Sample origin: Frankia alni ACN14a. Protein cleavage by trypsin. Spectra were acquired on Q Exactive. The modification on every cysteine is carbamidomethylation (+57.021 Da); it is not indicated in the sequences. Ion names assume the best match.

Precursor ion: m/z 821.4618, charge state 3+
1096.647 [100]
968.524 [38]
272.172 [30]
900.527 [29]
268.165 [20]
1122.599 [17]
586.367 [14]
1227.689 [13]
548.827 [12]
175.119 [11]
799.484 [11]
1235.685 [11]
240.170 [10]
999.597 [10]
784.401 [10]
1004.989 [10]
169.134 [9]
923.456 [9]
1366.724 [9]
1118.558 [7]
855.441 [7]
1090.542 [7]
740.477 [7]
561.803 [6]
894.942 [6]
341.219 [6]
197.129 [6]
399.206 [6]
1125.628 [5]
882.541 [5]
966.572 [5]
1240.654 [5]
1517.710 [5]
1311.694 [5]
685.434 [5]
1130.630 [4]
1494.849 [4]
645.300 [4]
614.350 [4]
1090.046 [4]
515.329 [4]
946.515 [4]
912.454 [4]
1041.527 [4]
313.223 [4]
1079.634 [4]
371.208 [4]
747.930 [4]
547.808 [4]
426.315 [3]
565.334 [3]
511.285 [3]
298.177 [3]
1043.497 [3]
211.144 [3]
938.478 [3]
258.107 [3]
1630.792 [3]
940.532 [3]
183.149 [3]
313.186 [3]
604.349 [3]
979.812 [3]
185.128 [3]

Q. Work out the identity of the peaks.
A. {"169.134": "int. PV-CO", "175.119": "y1", "183.149": "int. PI-CO", "185.128": "b2", "197.129": "int. PV", "211.144": "int. PI", "268.165": "int. IPG", "298.177": "int. PVT", "313.186": "int. AQI", "399.206": "int. PGIM", "511.285": "int. PVTNV", "515.329": "y4", "548.827": "y10++", "561.803": "b11++", "586.367": "y5", "614.350": "y11++", "645.300": "b6", "685.434": "y6", "747.930": "y14++", "799.484": "y7", "855.441": "b8", "900.527": "y8", "940.532": "a9", "968.524": "b9", "999.597": "y9", "1096.647": "y10", "1122.599": "b11", "1130.630": "y21-H2O++", "1227.689": "y11", "1235.685": "b12", "1366.724": "b13", "1494.849": "y14"}

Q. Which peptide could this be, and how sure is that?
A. ALGCDKPIIPGIMPVTNVAQIVR (0.99)
Probable second peptide in the scan: LGIGIYGPADGHADGADAAPIELLR [z=3] - b4 341.219, y8 882.541, y11 1125.628, y12 1240.654, y13 1311.694